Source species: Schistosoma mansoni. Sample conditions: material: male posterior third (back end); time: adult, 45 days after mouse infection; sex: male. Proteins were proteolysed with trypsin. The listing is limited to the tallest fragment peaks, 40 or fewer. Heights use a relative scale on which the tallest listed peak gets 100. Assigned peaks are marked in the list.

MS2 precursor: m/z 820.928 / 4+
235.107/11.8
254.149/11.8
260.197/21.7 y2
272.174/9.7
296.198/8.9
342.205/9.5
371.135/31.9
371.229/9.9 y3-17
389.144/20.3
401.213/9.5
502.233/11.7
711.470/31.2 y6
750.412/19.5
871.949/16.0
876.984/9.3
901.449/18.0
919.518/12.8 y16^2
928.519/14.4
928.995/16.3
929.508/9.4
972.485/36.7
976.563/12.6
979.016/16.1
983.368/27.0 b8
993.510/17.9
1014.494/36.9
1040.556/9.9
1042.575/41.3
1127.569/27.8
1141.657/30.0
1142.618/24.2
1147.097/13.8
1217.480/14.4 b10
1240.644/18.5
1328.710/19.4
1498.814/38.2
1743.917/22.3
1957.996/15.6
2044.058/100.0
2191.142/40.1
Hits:
* KETC[Carbamidomethyl]GDYEYALLSLVQAERDDIPILQLK: 60%
Measured neutral mass: 3279.683 Da